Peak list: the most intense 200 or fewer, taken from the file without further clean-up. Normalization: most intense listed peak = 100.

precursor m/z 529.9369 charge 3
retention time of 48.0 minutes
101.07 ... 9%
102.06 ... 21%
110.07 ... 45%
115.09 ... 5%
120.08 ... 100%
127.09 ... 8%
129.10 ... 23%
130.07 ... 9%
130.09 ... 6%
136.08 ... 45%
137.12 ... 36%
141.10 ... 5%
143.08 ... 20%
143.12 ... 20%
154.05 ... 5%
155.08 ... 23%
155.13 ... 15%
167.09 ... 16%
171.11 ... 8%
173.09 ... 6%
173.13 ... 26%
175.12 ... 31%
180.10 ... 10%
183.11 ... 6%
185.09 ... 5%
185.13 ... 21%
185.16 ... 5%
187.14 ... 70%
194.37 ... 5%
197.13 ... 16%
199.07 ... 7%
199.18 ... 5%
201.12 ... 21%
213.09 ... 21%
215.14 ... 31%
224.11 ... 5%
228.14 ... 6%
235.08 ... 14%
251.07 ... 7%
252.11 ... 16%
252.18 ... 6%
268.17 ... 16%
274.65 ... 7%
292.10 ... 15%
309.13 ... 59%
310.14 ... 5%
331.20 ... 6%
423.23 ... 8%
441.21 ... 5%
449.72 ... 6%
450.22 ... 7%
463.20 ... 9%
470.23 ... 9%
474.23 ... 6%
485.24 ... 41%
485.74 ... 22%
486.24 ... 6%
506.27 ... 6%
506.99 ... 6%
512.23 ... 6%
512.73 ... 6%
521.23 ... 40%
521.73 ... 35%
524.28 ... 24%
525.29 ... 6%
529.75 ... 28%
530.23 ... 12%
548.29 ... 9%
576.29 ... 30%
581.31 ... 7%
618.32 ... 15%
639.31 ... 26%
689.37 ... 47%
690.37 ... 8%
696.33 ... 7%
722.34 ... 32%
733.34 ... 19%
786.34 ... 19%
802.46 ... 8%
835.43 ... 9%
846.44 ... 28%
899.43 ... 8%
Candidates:
1. NH(+57.02)PGLLLM(+15.99)DTTFR, 55%
2. (+57.02)-NHPGLLLM(+15.99)DTTFR, 15%
The site of the modification is ambiguous.
Measured neutral mass: 1586.789 Da
Assigned peaks (first sequence): F immonium at 120.08; b2 at 309.13; b6 at 689.37; H immonium at 110.07; y6-CH4SO at 722.34; y1 at 175.12; b5 at 576.29; y5 at 639.31; y4 at 524.28; y6 at 786.34; internal PGL at 268.17; b2-NH3 at 292.10; y7-CH4SO at 835.43; b4 at 463.20; a5 at 548.29; y3 at 423.23; b6 iso1 at 690.37; b7 at 802.46; y7 at 899.43; y7(2+) at 450.22; y4-H2O at 506.27; y4 iso1 at 525.29; y7-H2O(2+) at 441.21; b2 iso1 at 310.14

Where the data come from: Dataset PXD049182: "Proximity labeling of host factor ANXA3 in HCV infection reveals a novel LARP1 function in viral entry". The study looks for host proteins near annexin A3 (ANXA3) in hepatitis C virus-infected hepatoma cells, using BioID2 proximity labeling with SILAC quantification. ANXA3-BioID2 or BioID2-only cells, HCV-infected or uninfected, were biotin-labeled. Sample conditions: organism: Homo sapiens; hepatitis C virus; strain: Huh7.5; material: cell lysate streptavidin pull-down; extract: biotinylated proteins, streptavidin enrichment, in-gel trypsin digest. Digest: trypsin. Spectra were acquired by HCD fragmentation; the instrument was Q Exactive.